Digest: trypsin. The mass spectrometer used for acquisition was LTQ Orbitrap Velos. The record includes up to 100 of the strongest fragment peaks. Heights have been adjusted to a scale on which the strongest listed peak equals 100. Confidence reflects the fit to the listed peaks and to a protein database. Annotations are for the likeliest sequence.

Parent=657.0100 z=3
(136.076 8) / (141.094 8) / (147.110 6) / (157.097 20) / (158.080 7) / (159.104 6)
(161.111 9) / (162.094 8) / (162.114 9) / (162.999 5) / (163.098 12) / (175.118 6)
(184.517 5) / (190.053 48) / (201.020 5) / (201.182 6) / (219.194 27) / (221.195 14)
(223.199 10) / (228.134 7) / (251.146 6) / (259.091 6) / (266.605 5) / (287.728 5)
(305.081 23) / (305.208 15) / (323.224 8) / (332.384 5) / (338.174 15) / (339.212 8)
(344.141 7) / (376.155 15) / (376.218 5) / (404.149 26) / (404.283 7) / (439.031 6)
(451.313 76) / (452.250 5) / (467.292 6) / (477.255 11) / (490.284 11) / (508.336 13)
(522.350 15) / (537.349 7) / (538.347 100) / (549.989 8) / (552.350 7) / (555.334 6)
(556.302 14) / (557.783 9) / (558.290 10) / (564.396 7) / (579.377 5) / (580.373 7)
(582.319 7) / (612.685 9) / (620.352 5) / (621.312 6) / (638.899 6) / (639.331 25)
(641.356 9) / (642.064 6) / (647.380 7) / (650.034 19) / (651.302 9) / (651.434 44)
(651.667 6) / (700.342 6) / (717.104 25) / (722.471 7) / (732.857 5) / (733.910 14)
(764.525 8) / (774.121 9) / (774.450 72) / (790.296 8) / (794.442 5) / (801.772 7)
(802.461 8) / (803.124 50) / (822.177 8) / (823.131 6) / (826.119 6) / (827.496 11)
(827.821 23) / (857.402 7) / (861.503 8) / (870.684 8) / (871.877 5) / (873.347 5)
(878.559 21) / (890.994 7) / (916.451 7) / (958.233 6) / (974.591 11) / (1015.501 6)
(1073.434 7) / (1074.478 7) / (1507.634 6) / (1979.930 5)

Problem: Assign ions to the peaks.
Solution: 451.313 is y1+ | 538.347 is y2+ | 651.434 is y3+ | 764.525 is y4+ | 878.559 is y5+ | 190.053 is b1+ | 305.081 is b2+ | 404.149 is b3+ | 790.296 is b6+ | 1073.434 is b9-H2O+ | 376.155 is a3+

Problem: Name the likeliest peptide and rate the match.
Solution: [Acetyl]-M[Oxidation]DVEQETTVNLISK[iTRAQ8plex]
Confidence: 99%
Other candidates: none found

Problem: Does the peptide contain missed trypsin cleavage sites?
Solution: None.

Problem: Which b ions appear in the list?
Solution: b1, b2, b3 and b6.

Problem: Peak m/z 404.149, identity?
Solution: The peak at m/z 404.149 is b3+: the first 3 residues (MDV), charge 1+.